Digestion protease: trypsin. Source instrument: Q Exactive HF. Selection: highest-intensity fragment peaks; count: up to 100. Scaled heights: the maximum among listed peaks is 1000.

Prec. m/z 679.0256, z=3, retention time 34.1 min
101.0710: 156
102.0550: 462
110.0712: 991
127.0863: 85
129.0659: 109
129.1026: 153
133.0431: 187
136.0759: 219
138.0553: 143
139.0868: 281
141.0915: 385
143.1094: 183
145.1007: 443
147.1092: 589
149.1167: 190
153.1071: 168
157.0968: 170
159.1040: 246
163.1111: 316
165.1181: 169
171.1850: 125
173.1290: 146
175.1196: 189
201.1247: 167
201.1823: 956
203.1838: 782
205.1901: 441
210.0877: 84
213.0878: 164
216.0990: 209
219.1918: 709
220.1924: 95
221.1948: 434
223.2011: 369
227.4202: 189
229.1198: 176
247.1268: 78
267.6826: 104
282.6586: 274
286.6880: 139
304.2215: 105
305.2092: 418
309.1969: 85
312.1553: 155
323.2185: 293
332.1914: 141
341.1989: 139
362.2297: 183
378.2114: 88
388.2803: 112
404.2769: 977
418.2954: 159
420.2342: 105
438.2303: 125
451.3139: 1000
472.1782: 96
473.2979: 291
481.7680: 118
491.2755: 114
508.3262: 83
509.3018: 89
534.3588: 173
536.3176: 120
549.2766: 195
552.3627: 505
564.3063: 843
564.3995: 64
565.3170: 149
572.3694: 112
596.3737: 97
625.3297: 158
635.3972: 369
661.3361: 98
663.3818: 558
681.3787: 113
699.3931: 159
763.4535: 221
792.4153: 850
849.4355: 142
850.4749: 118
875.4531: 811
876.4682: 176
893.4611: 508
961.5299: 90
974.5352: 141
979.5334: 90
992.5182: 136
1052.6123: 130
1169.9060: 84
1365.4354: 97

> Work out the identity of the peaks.
102.0550 imm E, 133.0431 imm C(cam), 305.2092 cleaved tag, 341.1989 y3-H2O 2+, 404.2769 b1, 451.3139 y1, 552.3627 y2, 564.3063 b2, 635.3972 y3-CH4SO, 681.3787 y3-H2O, 699.3931 y3, 763.4535 y5-CH4SO, 792.4153 b4, 875.4531 b5-H2O, 893.4611 b5, 979.5334 y7-CH4SO

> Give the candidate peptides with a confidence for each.
(+304.21)-VC(+57.02)VETVESGAM(+15.99)TK(+304.21)
Certainty: 99%
Runners-up: n/a

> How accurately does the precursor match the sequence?
theoretical_mz=679.0268; error=-1.8 ppm.

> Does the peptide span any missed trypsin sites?
None.

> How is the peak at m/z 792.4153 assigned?
m/z 792.4153 is labelled b4, which refers to the first 4 residues (VCVE), charge 1+.

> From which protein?
Isocitrate dehydrogenase [NADP] (IDH2, A0A452DQC8), residues 401 to 413.